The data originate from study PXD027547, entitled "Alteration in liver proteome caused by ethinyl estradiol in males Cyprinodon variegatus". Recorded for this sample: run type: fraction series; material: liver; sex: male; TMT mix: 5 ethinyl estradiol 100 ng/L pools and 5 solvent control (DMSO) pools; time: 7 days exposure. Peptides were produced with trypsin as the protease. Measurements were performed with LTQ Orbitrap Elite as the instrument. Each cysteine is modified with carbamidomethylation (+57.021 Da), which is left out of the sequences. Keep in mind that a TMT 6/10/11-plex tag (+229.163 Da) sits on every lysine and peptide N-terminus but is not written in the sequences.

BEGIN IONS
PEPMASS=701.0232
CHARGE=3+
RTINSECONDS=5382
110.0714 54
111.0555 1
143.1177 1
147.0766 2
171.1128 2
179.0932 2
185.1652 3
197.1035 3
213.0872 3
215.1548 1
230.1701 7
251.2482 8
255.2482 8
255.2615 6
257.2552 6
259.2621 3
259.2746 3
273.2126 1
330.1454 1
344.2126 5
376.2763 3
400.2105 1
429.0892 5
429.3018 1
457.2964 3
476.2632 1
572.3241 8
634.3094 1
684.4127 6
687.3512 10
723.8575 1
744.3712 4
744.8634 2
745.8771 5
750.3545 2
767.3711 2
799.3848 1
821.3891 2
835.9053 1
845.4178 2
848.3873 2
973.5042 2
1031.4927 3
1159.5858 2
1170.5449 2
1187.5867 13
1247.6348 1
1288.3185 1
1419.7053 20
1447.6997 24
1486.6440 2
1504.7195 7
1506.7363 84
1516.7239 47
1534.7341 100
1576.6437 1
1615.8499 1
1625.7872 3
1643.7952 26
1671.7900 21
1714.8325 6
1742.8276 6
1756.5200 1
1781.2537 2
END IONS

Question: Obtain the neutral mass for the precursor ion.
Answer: Result 2100.048 Da; calc: (m/z − 1.00728) × 3.

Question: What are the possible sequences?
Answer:
  NIDDGTADRPYSHALVAG | very strong

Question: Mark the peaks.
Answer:
  110.0714 Imm-H
  143.1177 internal-VA-CO
  147.0766 y2
  171.1128 internal-VA
  230.1701 intact tag
  344.2126 b1
  400.2105 y8-H2O++
  429.3018 a2
  457.2964 b2
  572.3241 b3
  634.3094 b10-NH3++
  687.3512 b4
  744.3712 b5
  845.4178 b6
  1031.4927 b8
  1159.5858 a9
  1187.5867 b9
  1419.7053 a11
  1447.6997 b11
  1506.7363 a12
  1516.7239 b12-H2O
  1534.7341 b12
  1643.7952 a13
  1671.7900 b13
  1714.8325 a14
  1742.8276 b14